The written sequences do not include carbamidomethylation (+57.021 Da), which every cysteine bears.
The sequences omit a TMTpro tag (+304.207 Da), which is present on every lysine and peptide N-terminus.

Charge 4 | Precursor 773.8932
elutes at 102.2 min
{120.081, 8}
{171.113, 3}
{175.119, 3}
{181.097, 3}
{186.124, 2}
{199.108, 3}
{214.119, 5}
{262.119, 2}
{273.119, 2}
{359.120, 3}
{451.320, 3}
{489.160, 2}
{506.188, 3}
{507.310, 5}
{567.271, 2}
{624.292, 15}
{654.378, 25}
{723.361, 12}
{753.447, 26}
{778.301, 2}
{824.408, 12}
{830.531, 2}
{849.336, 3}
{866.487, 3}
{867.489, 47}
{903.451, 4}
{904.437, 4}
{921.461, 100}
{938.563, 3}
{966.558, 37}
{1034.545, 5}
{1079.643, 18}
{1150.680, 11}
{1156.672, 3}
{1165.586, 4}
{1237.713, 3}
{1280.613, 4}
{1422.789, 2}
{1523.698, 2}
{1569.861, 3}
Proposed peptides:
1. TTFVNVIASGQFNEDMIPTVGFNMR, 99%
Monoisotopic mass: 3091.5432 Da; Mass error: +0.2 ppm; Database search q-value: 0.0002; From protein: Similar to ADP-ribosylation factor-like 10B (Predicted) (Arl8a, A6ICE2); Position in protein: 34-58; Stretches of unproven order: T1-T2, G10-Q11, N13-E14, F22-M24
Annotation: 120.081 is immonium F; 171.113 is internal PT-CO; 175.119 is y1; 181.097 is internal PT-H2O; 186.124 is internal VN-CO; 199.108 is internal PT; 214.119 is internal VN; 262.119 is internal FN; 273.119 is internal SGQ; 359.120 is internal NED; 506.188 is internal FNED; 507.310 is b2; 567.271 is y4; 624.292 is y5; 654.378 is b3; 723.361 is y6; 753.447 is b4; 824.408 is y7; 867.489 is b5; 903.451 is y8-H2O; 904.437 is y8-NH3; 921.461 is y8; 938.563 is a6; 966.558 is b6; 1034.545 is y9; 1079.643 is b7; 1150.680 is b8; 1165.586 is y10; 1237.713 is b9; 1280.613 is y11; 1422.789 is b11; 1523.698 is y13; 1569.861 is b12

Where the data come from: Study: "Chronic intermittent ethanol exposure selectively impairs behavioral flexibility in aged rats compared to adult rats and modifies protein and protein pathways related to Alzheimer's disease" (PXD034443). The biological material was derived from Rattus norvegicus. The sample: material: hippocampus; time: young adult (8 weeks old at start); tmt mix: ethanol gavage and water gavage rats; fraction: 12. Digest: trypsin. Data were collected on Q Exactive HF.